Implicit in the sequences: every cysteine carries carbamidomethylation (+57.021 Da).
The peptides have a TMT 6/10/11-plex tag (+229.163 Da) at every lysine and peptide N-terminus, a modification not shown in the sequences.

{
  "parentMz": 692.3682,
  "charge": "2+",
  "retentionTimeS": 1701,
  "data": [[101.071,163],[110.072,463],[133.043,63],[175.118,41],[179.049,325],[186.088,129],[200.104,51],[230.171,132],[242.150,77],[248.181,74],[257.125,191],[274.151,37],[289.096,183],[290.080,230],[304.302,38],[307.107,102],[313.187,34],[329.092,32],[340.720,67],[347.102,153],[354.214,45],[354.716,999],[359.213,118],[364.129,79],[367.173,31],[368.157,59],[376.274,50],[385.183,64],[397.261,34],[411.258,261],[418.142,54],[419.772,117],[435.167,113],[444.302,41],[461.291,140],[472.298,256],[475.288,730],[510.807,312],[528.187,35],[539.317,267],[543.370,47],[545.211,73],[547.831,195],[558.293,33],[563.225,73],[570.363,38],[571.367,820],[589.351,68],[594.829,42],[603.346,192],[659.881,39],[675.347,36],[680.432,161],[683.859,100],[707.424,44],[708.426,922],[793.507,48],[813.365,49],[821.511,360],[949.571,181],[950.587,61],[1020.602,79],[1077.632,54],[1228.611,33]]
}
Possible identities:
  EIVHIQAGQC - uncertain, 50%
  EIVHLQAGQC - uncertain, 50%
Leucine and isoleucine cannot be told apart here.
Assignments (top candidate): 101.071 -> Imm-Q | 110.072 -> Imm-H | 133.043 -> Imm-C(cam) | 179.049 -> y1 | 186.088 -> internal GQ | 200.104 -> internal QA | 230.171 -> cleaved tag | 242.150 -> internal IQ | 257.125 -> internal QAG | 289.096 -> y2-H2O | 290.080 -> y2-NH3 | 307.107 -> y2 | 313.187 -> internal IQA | 347.102 -> y3-NH3 | 359.213 -> b1 | 364.129 -> y3 | 385.183 -> internal QAGQ | 411.258 -> b5^2+ | 418.142 -> y4-NH3 | 435.167 -> y4 | 444.302 -> a2 | 472.298 -> b2 | 475.288 -> b6^2+ | 510.807 -> b7^2+ | 539.317 -> b8^2+ | 543.370 -> a3 | 563.225 -> y5 | 571.367 -> b3 | 594.829 -> b9-NH3^2+ | 603.346 -> b9^2+ | 680.432 -> a4 | 683.859 -> precursor-NH3^2+ | 708.426 -> b4 | 813.365 -> y7 | 821.511 -> b5 | 949.571 -> b6 | 1020.602 -> b7 | 1077.632 -> b8

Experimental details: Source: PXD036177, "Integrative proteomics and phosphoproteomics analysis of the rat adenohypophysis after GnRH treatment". Biological source: Rattus norvegicus. Experimental condition: material: adenohypophysis; multiplexed conditions: negative control and GnRH (gonadorelin) treated. enzyme=trypsin. Setup: Q Exactive HF, HCD.